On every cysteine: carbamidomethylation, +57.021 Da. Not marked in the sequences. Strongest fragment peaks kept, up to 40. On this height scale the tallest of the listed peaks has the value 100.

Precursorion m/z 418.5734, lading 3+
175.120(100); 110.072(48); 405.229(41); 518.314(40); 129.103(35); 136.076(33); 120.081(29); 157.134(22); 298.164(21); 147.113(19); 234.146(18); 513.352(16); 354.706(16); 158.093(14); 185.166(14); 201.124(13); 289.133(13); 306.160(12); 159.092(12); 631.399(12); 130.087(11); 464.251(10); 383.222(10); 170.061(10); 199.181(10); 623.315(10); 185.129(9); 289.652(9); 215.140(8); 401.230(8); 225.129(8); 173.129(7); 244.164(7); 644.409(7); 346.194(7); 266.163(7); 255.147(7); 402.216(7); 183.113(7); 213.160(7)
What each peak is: immonium H (110.072); y1-NH3 (158.093); y1 (175.120); int IV-CO (185.166); int IV (213.160); b2 (266.163); y2-NH3 (289.133); y2 (306.160); y3 (405.229); y4 (518.314); b5 (623.315); y5 (631.399)
Interpretation: HKDELLIVMR (firm, 98%)
Modifications: none
Formula: C55H96N16O15S
Error: +1.7 ppm
Backbone bonds with an ion: 6 of 9
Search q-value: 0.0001
From protein: Phospho-2-dehydro-3-deoxyheptonate aldolase (aro-7, Q7SCQ0)
Taxon: Neurospora crassa
Observed mass: 1252.698 Da

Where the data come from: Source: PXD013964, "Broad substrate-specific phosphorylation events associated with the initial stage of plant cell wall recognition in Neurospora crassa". The sample was taken from Neurospora crassa. Proteins were digested with trypsin. Acquisition instrument: Q Exactive.